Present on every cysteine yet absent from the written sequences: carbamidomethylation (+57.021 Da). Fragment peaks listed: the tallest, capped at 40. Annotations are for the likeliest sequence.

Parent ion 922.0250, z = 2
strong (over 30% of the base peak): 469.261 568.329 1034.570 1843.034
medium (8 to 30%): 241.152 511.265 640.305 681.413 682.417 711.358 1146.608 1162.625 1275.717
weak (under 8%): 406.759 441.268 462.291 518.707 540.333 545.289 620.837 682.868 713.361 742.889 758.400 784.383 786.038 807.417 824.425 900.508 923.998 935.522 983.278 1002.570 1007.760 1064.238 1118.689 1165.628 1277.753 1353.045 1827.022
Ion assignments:
  511.27 y4
  640.31 y5
  711.36 y6
  824.43 y7
  1034.57 y9
  1162.63 y10
  1275.72 y11
  241.15 b2
  469.26 b4
  568.33 b5
  681.41 b6
  807.42 y7-NH3
  1002.57 b9-NH3
  441.27 a4
  540.33 a5
  1843.03 parent
Top candidate: [Delta:H(2)C(2)]-TLIDVLQPLIAEHQAR (prob. 90%)
Mods: an acetaldehyde adduct on the N-terminus
Theoretical neutral mass: 1842.0363 Da
Share of listed intensity explained: 77%

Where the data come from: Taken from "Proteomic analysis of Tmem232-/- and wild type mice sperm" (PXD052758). Derived from Mus musculus. Digestion enzyme: trypsin. What were the spectra measured on? timsTOF Pro. Fragment m/z values are singly charged equivalents where a charge could be assigned, and as recorded otherwise.